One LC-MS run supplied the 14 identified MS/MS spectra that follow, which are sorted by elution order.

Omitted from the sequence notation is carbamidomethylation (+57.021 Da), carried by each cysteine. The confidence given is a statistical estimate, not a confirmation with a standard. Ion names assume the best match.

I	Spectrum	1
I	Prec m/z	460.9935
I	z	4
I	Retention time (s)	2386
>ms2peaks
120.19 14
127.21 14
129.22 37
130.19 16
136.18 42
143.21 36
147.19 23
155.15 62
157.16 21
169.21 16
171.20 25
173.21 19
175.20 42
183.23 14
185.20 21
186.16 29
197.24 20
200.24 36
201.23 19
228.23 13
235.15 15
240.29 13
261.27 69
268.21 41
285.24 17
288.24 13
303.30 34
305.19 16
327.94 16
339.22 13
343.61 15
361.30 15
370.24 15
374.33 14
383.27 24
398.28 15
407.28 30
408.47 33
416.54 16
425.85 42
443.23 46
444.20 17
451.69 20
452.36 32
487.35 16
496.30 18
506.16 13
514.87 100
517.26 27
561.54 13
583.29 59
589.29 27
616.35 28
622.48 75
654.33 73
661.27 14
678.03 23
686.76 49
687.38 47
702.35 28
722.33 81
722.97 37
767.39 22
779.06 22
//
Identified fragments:
| m/z | ion |
|---|---|
| 143.21 | a2+ |
| 171.20 | b2+ |
| 175.20 | y1+ |
| 285.24 | b3+ or y2-H2O+ |
| 303.30 | y2+ |
| 398.28 | b4+ |
| 407.28 | b8++ |
| 514.87 | y8++ |
| 622.48 | y10++ |
| 686.76 | y11++ |
| 722.33 | y12++ |
| 779.06 | y13++ |
Best hit: VANLAESQPDREVEKR
Chance of being right: 99%
Calculated monoisotopic mass: 1839.9439 Da
Matched intensity: 28%
Neutral mass: 1839.945 Da

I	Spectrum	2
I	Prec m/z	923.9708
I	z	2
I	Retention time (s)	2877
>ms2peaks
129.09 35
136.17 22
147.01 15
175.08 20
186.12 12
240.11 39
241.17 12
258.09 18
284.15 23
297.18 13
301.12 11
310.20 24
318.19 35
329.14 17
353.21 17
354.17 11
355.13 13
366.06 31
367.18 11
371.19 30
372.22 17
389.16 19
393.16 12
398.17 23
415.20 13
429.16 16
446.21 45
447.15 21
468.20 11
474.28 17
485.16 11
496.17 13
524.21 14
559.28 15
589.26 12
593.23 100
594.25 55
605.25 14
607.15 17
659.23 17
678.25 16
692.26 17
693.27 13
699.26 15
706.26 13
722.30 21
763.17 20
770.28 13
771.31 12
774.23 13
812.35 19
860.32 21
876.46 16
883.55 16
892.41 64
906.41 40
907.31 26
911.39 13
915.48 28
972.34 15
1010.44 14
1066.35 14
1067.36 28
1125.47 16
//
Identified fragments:
| m/z | ion |
|---|---|
| 129.09 | y1-H2O+ |
| 136.17 | immonium Y |
| 147.01 | y1+ |
| 240.11 | b2-H2O+ |
| 258.09 | b2+ |
| 310.20 | y2+ |
| 353.21 | b3-H2O+ |
| 371.19 | b3+ |
| 468.20 | b4-NH3+ |
| 485.16 | b4+ |
| 496.17 | y4+ |
| 593.23 | y5+ |
| 692.26 | y6+ or b7-H2O+ |
| 1066.35 | y9+ |
Best hit: EKINPAGAPNYVPGEYK
Chance of being right: 99%
Calculated monoisotopic mass: 1845.9261 Da
Matched intensity: 27%
Neutral mass: 1845.927 Da

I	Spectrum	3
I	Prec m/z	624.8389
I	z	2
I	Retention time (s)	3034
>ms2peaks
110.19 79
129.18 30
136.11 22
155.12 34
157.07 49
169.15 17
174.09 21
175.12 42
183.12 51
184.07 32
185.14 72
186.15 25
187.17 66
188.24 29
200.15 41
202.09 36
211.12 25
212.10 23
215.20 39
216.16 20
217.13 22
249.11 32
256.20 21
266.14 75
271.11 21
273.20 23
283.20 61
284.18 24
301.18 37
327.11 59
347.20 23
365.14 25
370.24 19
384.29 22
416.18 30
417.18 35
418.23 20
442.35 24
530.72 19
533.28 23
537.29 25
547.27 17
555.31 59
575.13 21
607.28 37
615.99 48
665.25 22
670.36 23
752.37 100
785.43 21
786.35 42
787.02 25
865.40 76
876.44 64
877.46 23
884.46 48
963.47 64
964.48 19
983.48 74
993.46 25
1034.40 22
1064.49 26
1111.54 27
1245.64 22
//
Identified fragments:
| m/z | ion |
|---|---|
| 157.07 | a2+ or y1-H2O+ |
| 175.12 | y1+ |
| 185.14 | b2+ |
| 256.20 | b3+ |
| 271.11 | y2-H2O+ |
| 384.29 | b4+ |
| 537.29 | y4+ |
| 615.99 | prec-H2O++ |
| 665.25 | y5+ |
| 752.37 | y6+ |
| 785.43 | a8+ |
| 865.40 | y7+ |
| 993.46 | y8+ |
| 1064.49 | y9+ |
Best hit: LAAQLSQTFNR
Chance of being right: 99%
Calculated monoisotopic mass: 1247.6622 Da
Matched intensity: 25%
Neutral mass: 1247.663 Da

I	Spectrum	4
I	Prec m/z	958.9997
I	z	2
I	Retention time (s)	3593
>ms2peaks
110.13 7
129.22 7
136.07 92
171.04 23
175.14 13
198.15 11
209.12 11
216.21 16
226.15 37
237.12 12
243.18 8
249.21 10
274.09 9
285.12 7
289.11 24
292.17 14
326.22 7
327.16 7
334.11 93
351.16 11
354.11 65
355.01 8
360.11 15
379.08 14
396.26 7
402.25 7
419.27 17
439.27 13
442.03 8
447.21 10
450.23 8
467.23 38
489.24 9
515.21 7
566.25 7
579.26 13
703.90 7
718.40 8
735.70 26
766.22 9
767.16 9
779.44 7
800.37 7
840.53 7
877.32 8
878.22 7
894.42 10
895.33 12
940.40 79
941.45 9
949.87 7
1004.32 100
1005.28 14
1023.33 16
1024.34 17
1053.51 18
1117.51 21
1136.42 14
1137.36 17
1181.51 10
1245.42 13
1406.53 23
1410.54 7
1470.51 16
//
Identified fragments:
| m/z | ion |
|---|---|
| 136.07 | immonium Y |
| 171.04 | b2+ |
| 175.14 | y1+ |
| 274.09 | y2+ |
| 334.11 | b3+ |
| 419.27 | a4+ |
| 447.21 | b4+ |
| 579.26 | y5+ |
| 735.70 | y13++ |
| 779.44 | y7+ |
| 800.37 | b7+ |
| 895.33 | b8-H2O+ |
| 949.87 | prec-H2O++ |
| 1004.32 | y9+ |
| 1005.28 | y9+ iso1 |
| 1117.51 | y10+ |
| 1245.42 | y11+ |
| 1470.51 | y13+ |
Best hit: VAYLPQQLPQAEGM[+15.9949]TVR
Chance of being right: 99%
Calculated monoisotopic mass: 1915.9826 Da
Matched intensity: 42%
Neutral mass: 1915.985 Da

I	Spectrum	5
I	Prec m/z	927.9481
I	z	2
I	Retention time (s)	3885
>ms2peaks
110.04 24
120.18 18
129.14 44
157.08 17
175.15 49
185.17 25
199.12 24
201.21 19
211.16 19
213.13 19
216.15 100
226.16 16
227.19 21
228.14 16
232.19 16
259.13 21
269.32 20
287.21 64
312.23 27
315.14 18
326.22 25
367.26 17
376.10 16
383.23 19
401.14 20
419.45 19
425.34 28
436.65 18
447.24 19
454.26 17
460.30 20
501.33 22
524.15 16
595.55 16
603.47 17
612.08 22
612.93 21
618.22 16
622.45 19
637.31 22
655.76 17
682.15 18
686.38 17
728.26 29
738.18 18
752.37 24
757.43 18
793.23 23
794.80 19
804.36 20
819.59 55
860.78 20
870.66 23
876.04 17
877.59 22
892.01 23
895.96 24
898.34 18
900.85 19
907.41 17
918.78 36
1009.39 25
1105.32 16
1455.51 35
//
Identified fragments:
| m/z | ion |
|---|---|
| 120.18 | immonium F |
| 157.08 | y1-H2O+ |
| 175.15 | y1+ |
| 199.12 | b2-NH3+ |
| 216.15 | b2+ |
| 259.13 | a3+ |
| 269.32 | b3-H2O+ |
| 287.21 | b3+ |
| 383.23 | b4-NH3+ |
| 612.08 | b6+ |
| 622.45 | y10++ |
| 637.31 | y5+ |
| 728.26 | y12++ |
| 752.37 | y6+ |
| 757.43 | b7-H2O+ |
| 918.78 | prec-H2O++ |
| 1009.39 | y8+ |
| 1455.51 | y12+ |
Best hit: NTALPDYAKEDFSEVR
Chance of being right: 99%
Calculated monoisotopic mass: 1853.8796 Da
Matched intensity: 37%
Neutral mass: 1853.882 Da

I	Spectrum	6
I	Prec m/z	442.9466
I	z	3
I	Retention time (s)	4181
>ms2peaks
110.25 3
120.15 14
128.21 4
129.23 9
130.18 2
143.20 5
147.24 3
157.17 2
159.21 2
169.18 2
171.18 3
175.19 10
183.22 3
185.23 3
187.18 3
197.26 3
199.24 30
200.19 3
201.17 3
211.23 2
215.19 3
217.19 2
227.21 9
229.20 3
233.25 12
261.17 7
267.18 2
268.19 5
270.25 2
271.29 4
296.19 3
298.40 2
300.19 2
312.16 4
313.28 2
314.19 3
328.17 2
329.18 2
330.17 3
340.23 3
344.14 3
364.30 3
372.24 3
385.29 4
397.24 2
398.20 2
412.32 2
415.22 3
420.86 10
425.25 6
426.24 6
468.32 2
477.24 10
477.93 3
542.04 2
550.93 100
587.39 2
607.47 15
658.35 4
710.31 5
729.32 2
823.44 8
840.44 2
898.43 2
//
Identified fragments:
| m/z | ion |
|---|---|
| 120.15 | immonium F |
| 157.17 | y1-H2O+ |
| 175.19 | y1+ |
| 199.24 | a2+ |
| 227.21 | b2+ |
| 364.30 | y6++ |
| 385.29 | y3+ |
| 420.86 | y7++ |
| 477.24 | y8++ |
| 550.93 | y9++ |
| 607.47 | y10++ |
| 840.44 | y7+ |
Best hit: LIFILGERPIR
Chance of being right: 99%
Calculated monoisotopic mass: 1325.8183 Da
Matched intensity: 55%
Neutral mass: 1325.818 Da

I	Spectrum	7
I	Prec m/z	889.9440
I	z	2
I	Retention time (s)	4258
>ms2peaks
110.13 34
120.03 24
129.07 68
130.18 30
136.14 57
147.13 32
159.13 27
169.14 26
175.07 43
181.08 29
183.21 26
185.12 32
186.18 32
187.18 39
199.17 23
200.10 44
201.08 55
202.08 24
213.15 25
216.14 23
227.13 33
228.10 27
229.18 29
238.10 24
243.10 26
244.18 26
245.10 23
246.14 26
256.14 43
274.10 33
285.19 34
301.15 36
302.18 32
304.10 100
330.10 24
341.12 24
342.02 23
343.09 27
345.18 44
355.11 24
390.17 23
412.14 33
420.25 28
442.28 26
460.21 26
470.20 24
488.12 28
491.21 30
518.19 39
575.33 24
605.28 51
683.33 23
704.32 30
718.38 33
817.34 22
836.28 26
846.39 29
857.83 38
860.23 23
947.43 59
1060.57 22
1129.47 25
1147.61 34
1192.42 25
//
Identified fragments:
| m/z | ion |
|---|---|
| 129.07 | y1-H2O+ |
| 147.13 | y1+ |
| 243.10 | y2-NH3+ |
| 304.10 | b3+ |
| 420.25 | y3+ |
| 491.21 | y4+ |
| 605.28 | y5+ |
| 718.38 | y6+ |
| 846.39 | y7+ |
| 947.43 | y8+ |
| 1060.57 | y9+ |
| 1147.61 | y10+ |
Best hit: MGDLNTSLTQINACIK
Chance of being right: 99%
Calculated monoisotopic mass: 1777.8703 Da
Matched intensity: 25%
Neutral mass: 1777.873 Da

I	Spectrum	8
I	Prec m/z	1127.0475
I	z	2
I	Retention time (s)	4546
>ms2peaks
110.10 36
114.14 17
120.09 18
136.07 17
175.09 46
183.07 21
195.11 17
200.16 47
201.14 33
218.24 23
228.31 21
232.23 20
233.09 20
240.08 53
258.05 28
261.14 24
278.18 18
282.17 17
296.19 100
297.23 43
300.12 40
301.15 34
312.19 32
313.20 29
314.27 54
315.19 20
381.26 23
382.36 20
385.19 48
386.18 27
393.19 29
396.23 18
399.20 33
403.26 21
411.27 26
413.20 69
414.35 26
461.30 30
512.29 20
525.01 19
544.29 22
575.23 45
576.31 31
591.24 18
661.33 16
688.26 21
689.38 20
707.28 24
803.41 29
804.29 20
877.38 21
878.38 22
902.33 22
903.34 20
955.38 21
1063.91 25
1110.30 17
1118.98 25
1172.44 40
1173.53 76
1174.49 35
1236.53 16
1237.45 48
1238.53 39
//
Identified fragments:
| m/z | ion |
|---|---|
| 110.10 | immonium H |
| 136.07 | immonium Y |
| 175.09 | y1+ |
| 183.07 | b2-H2O+ |
| 296.19 | b3-H2O+ |
| 312.19 | y2+ |
| 314.27 | b3+ |
| 393.19 | y3-H2O+ |
| 411.27 | y3+ |
| 413.20 | b4+ |
| 414.35 | b4+ iso1 |
| 512.29 | b5+ |
| 661.33 | y5+ |
| 877.38 | y7+ |
| 1236.53 | y10+ |
Best hit: ISLVVNYDIPM[+15.9949]DSESYVHR
Chance of being right: 99%
Calculated monoisotopic mass: 2252.0783 Da
Matched intensity: 28%
Neutral mass: 2252.080 Da

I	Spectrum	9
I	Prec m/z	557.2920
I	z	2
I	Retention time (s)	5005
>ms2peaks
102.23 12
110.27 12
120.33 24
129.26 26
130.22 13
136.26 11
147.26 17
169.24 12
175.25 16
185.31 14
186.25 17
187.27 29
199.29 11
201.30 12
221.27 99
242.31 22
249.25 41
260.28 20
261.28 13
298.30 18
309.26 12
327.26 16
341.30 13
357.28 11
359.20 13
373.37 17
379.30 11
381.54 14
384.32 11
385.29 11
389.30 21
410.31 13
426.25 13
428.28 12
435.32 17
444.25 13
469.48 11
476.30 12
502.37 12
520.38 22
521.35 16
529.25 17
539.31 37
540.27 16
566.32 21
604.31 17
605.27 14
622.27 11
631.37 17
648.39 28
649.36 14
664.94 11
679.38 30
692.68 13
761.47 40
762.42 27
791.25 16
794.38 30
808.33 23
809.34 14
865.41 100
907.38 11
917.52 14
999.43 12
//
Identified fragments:
| m/z | ion |
|---|---|
| 175.25 | y1+ |
| 221.27 | a2+ |
| 249.25 | b2+ |
| 435.32 | y3+ |
| 566.32 | y4+ |
| 679.38 | y5+ or b6+ |
| 794.38 | y6+ |
| 808.33 | b7-H2O+ |
| 809.34 | b7-H2O+ iso1 |
| 865.41 | y7+ |
Best hit: TFADLMFLR
Chance of being right: 99%
Calculated monoisotopic mass: 1112.5689 Da
Matched intensity: 31%
Neutral mass: 1112.569 Da

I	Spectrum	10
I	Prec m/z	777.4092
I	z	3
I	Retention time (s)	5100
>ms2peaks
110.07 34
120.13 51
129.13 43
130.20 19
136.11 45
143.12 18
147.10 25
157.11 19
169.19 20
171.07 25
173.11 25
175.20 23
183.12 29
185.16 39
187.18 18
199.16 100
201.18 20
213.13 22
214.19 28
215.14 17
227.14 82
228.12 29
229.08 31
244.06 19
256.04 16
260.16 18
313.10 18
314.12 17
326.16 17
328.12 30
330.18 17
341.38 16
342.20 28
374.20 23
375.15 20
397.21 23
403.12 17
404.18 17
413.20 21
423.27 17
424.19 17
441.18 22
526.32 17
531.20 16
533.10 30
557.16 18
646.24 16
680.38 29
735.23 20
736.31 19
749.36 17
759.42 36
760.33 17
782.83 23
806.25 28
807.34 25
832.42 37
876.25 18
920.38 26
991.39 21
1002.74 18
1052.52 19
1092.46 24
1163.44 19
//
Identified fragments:
| m/z | ion |
|---|---|
| 110.07 | immonium H |
| 129.13 | y1-H2O+ |
| 147.10 | y1+ |
| 199.16 | a2+ |
| 227.14 | b2+ |
| 260.16 | y2+ |
| 326.16 | b3+ |
| 397.21 | y3+ |
| 423.27 | b4-NH3+ |
| 680.38 | y5+ |
| 749.36 | b7-NH3+ |
| 782.83 | y12++ |
| 832.42 | y13++ |
| 1052.52 | y17++ |
| 1092.46 | b18++ |
Best hit: LLVNNIVWEDHGLM[+15.9949]PWHLK
Chance of being right: 90%
Calculated monoisotopic mass: 2329.2041 Da
Matched intensity: 31%
Neutral mass: 2329.206 Da

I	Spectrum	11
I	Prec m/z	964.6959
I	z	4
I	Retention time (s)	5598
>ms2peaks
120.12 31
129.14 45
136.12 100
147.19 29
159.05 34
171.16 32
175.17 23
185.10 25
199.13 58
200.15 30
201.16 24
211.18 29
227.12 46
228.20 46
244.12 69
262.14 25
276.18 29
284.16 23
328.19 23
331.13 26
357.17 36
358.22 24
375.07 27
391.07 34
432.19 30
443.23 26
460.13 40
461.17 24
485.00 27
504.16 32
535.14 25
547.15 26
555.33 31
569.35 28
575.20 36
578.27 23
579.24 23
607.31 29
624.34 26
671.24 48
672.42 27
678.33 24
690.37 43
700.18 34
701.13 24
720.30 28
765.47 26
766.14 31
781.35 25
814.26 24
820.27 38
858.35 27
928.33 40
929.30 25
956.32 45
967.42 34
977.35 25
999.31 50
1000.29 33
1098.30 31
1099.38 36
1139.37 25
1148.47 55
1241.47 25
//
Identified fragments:
| m/z | ion |
|---|---|
| 120.12 | immonium F |
| 129.14 | y1-H2O+ |
| 136.12 | immonium Y |
| 147.19 | y1+ |
| 159.05 | immonium W |
| 211.18 | b2-NH3+ |
| 276.18 | y2+ |
| 357.17 | b3+ |
| 375.07 | b7++ |
| 535.14 | b10++ |
| 578.27 | b11++ |
| 671.24 | y5+ |
| 672.42 | y5+ iso1 |
| 678.33 | b6+ |
| 781.35 | b14++ or y6-H2O+ |
| 820.27 | b8+ or y19+++ |
| 858.35 | y20+++ |
| 928.33 | y7+ |
| 929.30 | y7+ iso1 |
| 967.42 | b9+ |
| 999.31 | y8+ |
| 1000.29 | y8+ iso1 |
| 1098.30 | y9+ |
| 1099.38 | y17++ |
| 1148.47 | y18++ |
Best hit: INELAHAAM[+15.9949]TSQDYPTFNFLQWYVAEQHEEEK
Chance of being right: 99%
Calculated monoisotopic mass: 3854.7523 Da
Matched intensity: 43%
Neutral mass: 3854.754 Da

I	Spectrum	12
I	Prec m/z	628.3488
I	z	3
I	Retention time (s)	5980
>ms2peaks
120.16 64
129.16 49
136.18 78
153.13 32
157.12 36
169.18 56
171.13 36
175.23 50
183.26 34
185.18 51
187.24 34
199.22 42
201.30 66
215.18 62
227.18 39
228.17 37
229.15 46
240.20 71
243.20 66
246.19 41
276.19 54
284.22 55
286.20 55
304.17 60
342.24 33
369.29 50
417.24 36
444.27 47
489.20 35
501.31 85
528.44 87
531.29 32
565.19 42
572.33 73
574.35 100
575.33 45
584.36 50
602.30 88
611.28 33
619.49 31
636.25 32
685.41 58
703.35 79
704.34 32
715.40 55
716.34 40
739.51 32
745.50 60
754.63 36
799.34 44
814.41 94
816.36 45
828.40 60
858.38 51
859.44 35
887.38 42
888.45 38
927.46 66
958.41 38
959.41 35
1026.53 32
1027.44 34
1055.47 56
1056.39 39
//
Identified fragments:
| m/z | ion |
|---|---|
| 157.12 | y1-H2O+ |
| 175.23 | y1+ |
| 215.18 | a2+ |
| 243.20 | b2+ |
| 276.19 | y2+ |
| 444.27 | y8++ |
| 489.20 | b4+ |
| 528.44 | y10++ |
| 574.35 | y5+ |
| 575.33 | y5+ iso1 |
| 602.30 | b5+ |
| 703.35 | y6+ |
| 704.34 | y6+ iso1 |
| 715.40 | b6+ |
| 816.36 | y7+ |
| 828.40 | b7+ |
Best hit: LEMDILIPAALEGQITR
Chance of being right: 99%
Calculated monoisotopic mass: 1882.0234 Da
Matched intensity: 29%
Neutral mass: 1882.025 Da

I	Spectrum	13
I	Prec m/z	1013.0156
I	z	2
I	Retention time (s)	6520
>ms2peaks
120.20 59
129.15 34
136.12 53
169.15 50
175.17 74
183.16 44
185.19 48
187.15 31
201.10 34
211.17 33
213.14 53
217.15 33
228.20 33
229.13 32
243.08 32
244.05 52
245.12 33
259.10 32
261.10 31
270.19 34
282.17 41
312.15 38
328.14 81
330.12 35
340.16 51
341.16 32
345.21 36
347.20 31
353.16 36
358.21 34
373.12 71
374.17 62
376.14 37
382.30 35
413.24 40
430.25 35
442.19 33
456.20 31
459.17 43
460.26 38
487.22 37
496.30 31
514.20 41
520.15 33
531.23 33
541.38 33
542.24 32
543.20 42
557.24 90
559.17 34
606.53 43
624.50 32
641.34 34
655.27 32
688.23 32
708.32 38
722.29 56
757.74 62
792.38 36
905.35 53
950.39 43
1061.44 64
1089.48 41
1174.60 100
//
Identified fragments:
| m/z | ion |
|---|---|
| 120.20 | immonium F |
| 175.17 | y1+ |
| 185.19 | a2+ |
| 213.14 | b2+ |
| 328.14 | b3+ |
| 347.20 | y3+ |
| 557.24 | y5+ |
| 1089.48 | y10+ |
Best hit: VLDLFCGMGNFTLPLATR
Chance of being right: 90%
Calculated monoisotopic mass: 2024.0223 Da
Matched intensity: 17%
Neutral mass: 2024.017 Da

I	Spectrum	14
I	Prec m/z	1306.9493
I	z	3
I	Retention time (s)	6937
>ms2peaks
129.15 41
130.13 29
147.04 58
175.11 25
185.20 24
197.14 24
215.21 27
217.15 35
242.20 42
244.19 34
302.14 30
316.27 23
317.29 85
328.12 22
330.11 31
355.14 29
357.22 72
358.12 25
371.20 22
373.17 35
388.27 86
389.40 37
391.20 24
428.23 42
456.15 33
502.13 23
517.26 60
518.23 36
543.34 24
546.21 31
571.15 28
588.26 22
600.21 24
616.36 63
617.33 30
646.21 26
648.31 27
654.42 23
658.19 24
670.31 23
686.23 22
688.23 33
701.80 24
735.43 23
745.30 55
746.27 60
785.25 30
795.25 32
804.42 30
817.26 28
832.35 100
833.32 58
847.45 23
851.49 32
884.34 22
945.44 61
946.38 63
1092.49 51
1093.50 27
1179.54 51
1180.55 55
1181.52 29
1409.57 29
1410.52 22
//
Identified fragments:
| m/z | ion |
|---|---|
| 147.04 | y1+ |
| 242.20 | b2+ or y2-H2O+ |
| 317.29 | y3+ |
| 357.22 | b3+ |
| 358.12 | b3+ iso1 |
| 371.20 | y4-NH3+ |
| 373.17 | y7++ |
| 388.27 | y4+ |
| 456.15 | b4+ |
| 517.26 | y5+ |
| 543.34 | b5+ |
| 600.21 | b6+ |
| 616.36 | y6+ |
| 617.33 | y6+ iso1 |
| 670.31 | b7-NH3+ |
| 745.30 | y7+ |
| 832.35 | y8+ |
| 833.32 | y8+ iso1 |
| 945.44 | y9+ |
| 1092.49 | y10+ |
| 1093.50 | y10+ iso1 |
| 1179.54 | y11+ |
| 1409.57 | y13+ |
| 1410.52 | y13+ iso1 |
Best hit: LQDVSGSSDDGETTITLSSSESELATESFLSEVEAGLK
Chance of being right: 90%
Calculated monoisotopic mass: 3917.8277 Da
Matched intensity: 48%
Neutral mass: 3917.826 Da

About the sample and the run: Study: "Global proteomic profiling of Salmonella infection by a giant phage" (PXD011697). Species: Salmonella phage SPN3US. Proteins were cut into peptides with trypsin. Instrument of acquisition: Orbitrap Fusion Lumos. The fragment scans are low resolution (about ±0.5 m/z).